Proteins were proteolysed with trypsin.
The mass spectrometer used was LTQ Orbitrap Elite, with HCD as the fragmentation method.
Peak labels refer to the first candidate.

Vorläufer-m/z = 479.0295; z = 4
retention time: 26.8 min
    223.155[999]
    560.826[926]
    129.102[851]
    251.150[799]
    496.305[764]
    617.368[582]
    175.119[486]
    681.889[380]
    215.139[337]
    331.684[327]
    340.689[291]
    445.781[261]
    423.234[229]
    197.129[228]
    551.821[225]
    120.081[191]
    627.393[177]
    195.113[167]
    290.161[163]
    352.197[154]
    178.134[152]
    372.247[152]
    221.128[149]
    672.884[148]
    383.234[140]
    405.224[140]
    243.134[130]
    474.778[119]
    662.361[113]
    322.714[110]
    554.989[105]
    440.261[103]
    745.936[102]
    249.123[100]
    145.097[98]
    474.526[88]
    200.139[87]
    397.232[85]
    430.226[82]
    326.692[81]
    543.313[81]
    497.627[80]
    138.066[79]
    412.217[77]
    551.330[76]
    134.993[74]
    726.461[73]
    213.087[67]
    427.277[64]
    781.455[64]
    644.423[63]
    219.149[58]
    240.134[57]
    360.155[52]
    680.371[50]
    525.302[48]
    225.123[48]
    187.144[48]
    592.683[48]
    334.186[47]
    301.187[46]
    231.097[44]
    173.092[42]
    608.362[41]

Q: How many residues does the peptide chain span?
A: The peptide has 16 residues.

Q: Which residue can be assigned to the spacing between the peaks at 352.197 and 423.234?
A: The observed gap, 71.037, agrees with the residue mass of alanine (A), 71.037.

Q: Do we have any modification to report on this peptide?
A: Nope.

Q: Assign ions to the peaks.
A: {"y1+": 175.119, "y5+": 644.423, "y5++": 322.714, "y6++": 372.247, "y7++": 445.781, "y8++": 496.305, "y9++": 560.826, "y10++": 617.368, "y11++": 681.889, "y12++": 745.936, "y12+++": 497.627, "y13++": 781.455, "y14+++": 554.989, "y15+++": 592.683, "b2+": 251.150, "b3+": 352.197, "b4+": 423.234, "b5+": 551.330, "b6+": 680.371, "b6++": 340.689, "b7++": 397.232, "y3-NH3+": 427.277, "y5-NH3+": 627.393, "y6-NH3+": 726.461, "y9-H2O++": 551.821, "y10-H2O++": 608.362, "y11-H2O++": 672.884, "b3-H2O+": 334.186, "b4-H2O+": 405.224, "b6-H2O+": 662.361, "b6-H2O++": 331.684, "a2+": 223.155, "precursor-H2O++++": 474.526, "TA-CO internal": 145.097, "TA internal": 173.092, "IT-CO internal": 187.144, "IT-H2O internal": 197.129, "AK internal": 200.139, "ET-H2O internal": 213.087, "IT internal": 215.139, "TF-CO internal": 221.128, "EI-H2O internal": 225.123, "ET internal": 231.097, "EI internal": 243.134, "TF internal": 249.123, "TAK internal": 301.187, "TAKE internal": 430.226, "Imm-F": 120.081, "precursor-H2O++++ isotope": 474.778}

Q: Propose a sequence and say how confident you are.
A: HITAKEIETFVSLLRR [high, 99%]

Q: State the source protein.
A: Inositol 1,4,5-trisphosphate-gated calcium channel ITPR2 (Itpr2, Q9Z329), residues 609 to 624.